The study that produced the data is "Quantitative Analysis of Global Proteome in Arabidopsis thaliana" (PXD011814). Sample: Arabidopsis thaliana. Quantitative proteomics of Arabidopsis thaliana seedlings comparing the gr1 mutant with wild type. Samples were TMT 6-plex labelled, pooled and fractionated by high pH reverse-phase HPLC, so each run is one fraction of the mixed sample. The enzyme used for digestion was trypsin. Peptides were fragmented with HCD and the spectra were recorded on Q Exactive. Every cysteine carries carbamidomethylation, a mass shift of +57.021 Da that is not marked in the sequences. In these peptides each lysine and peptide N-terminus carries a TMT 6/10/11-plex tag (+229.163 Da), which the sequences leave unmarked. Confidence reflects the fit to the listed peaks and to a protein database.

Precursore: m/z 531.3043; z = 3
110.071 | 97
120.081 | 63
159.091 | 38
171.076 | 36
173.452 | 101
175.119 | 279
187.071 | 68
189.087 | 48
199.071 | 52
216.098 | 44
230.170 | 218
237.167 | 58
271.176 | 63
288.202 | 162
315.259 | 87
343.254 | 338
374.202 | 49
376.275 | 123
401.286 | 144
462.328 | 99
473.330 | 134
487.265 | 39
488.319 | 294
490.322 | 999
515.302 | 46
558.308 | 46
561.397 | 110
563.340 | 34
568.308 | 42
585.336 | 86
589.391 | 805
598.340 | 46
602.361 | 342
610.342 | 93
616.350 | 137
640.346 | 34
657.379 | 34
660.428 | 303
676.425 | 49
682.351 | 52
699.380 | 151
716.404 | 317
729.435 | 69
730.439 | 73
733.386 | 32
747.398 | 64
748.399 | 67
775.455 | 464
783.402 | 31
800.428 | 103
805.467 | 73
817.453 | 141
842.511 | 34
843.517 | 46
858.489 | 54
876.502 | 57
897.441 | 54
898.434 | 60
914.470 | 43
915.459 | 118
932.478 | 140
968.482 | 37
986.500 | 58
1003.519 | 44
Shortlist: {"LFVADTNNSLIR": "99%"}
Mods: only the fixed ones
Mass error: -1.4 ppm
Share of listed intensity explained: 75%
Cleavages seen: 11 of 11
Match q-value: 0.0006
Precursor neutral mass: 1590.891 Da
Peak labels:
m/z 175.119: y1
m/z 288.202: y2
m/z 401.286: y3
m/z 488.319: y4
m/z 602.361: y5
m/z 716.404: y6
m/z 817.453: y7
m/z 932.478: y8
m/z 1003.519: y9
m/z 343.254: b1
m/z 490.322: b2
m/z 589.391: b3
m/z 660.428: b4
m/z 775.455: b5
m/z 876.502: b6
m/z 271.176: y2-NH3
m/z 585.336: y5-NH3
m/z 699.380: y6-NH3
m/z 800.428: y7-NH3
m/z 914.470: y8-H2O
m/z 915.459: y8-NH3
m/z 858.489: b6-H2O
m/z 315.259: a1
m/z 462.328: a2
m/z 561.397: a3
m/z 187.071: internal-AD
m/z 216.098: internal-TN
m/z 120.081: imm. F
m/z 230.170: whole tag